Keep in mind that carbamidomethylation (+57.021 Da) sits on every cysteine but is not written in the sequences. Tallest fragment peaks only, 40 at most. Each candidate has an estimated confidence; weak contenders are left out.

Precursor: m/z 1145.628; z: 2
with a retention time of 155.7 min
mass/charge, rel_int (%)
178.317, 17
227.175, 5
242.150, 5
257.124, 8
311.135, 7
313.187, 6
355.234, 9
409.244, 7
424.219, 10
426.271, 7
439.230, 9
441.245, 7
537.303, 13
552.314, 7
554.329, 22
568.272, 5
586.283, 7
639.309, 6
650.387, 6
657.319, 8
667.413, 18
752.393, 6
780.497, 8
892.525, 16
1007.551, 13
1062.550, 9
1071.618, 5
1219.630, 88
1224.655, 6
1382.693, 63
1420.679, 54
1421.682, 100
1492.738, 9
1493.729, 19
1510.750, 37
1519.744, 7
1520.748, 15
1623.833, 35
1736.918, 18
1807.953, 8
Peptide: LLQQALLQYPDDLNLLYTR (confidence 75%) or ILQQALLQYPDDLNLLYTR (confidence 25%)
Ions assigned for the first candidate:
439.230,y3
552.314,y4
892.525,y7
1007.551,y8
1219.630,y10
1382.693,y11
1510.750,y12
1623.833,y13
1736.918,y14
1807.953,y15
227.175,b2
355.234,b3
554.329,b5
667.413,b6
780.497,b7
1071.618,b9
1492.738,y12-H2O
1493.729,y12-NH3
537.303,b5-NH3
650.387,b6-NH3
242.150,int(LQ)
257.124,int(QQ)
313.187,int(QAL)
426.271,int(QALL)
441.245,int(LQQA)

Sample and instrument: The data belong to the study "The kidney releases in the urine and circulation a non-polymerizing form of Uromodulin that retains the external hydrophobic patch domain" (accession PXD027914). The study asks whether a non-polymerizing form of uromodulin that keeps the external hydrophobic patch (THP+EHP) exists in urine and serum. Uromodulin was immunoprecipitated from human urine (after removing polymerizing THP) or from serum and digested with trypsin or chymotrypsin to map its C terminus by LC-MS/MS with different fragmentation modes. Sample details: organism: Homo sapiens; method: Orbitrap Fusion Lumos, trypsin digest, EThcD. Enzyme used for proteolysis: trypsin. Fragmentation | HCD.